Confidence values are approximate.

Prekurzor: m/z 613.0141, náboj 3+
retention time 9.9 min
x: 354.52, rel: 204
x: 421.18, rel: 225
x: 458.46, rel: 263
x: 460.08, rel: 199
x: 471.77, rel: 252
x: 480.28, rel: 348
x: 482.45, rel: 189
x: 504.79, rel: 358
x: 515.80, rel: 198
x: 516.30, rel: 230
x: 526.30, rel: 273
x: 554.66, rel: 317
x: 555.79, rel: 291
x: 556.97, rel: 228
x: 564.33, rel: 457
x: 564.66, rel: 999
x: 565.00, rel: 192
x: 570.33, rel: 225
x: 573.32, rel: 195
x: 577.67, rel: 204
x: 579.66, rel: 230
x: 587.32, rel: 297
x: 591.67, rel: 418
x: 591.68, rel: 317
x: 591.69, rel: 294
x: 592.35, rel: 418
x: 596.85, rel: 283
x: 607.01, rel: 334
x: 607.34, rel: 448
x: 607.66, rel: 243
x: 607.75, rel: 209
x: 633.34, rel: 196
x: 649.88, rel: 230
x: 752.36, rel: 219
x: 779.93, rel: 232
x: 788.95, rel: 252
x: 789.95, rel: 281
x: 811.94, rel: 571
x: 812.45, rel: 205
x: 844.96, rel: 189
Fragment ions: y15^2+ at 811.94, b9^2+ at 480.28, b10^2+ at 515.80, b15^2+ at 788.95, b9-NH3^2+ at 471.77, b13-H2O^2+ at 649.88, b15-H2O^2+ at 779.93, parent-CH4SO^3+ at 591.67, parent-H2O^3+ at 607.01, parent-NH3^3+ at 607.34, b10^2+ 13C at 516.30
Sequences that fit:
  TLSKSDAKKAASKM[Oxidation]LLE, probability 0.50
Observed mass: 1836.020 Da

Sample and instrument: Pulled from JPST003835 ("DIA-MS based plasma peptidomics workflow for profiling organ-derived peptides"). Taxon: Mus musculus. Conditions of this sample: material: liver; extract: endogenous peptide extract. Enzyme field: none; sample not digested. The spectra were recorded on timsTOF HT.